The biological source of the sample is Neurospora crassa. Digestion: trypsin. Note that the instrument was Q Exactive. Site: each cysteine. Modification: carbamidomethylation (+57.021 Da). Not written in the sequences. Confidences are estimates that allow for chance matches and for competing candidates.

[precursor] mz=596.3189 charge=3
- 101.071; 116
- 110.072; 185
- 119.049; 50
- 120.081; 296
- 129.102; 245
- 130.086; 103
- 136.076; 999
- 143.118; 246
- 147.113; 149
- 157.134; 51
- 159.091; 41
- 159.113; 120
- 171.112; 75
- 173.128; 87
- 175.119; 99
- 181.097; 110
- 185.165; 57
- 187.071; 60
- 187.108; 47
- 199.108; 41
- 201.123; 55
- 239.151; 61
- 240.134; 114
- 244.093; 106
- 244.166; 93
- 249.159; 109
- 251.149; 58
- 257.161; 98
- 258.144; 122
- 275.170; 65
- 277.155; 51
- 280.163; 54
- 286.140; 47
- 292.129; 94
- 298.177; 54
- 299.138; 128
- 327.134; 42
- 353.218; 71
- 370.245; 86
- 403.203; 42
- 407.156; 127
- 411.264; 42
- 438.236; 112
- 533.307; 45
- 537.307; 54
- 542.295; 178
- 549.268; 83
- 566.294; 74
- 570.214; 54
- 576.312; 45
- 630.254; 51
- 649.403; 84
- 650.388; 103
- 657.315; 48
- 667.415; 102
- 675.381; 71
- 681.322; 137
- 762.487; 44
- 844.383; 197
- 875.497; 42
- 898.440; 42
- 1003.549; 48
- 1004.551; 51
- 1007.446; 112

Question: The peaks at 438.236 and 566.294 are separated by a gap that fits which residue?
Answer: Delta = 128.058; match: glutamine (Q) (residue mass 128.059).

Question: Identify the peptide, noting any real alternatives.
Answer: QKIPTVLYYDQYQK (confident)

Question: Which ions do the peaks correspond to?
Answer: 101.071: a1; 120.081: b2-H2O^2+; 129.102: y1-H2O; 130.086: y1-NH3; 136.076: Imm-Y; 147.113: y1; 171.112: int PT-CO; 173.128: int TV-CO; 181.097: int PT-H2O; 199.108: int PT; 201.123: int TV; 239.151: b2-H2O; 240.134: b2-NH3; 244.093: int DQ; 249.159: int LY-CO; 257.161: b2; 258.144: y2-NH3; 275.170: y2; 277.155: int LY; 292.129: int QY; 298.177: int PTV; 299.138: int YY-CO; 327.134: int YY; 353.218: b3-NH3; 370.245: b3; 407.156: int YDQ; 411.264: int IPTV; 438.236: y3; 549.268: y4-NH3; 566.294: y4; 649.403: b6-H2O; 650.388: b6-NH3; 667.415: b6; 681.322: y5; 762.487: b7-H2O; 844.383: y6; 1007.446: y7

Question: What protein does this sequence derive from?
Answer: Hsp70-like protein (NCU00573, Q7SF77), residues 224 to 237.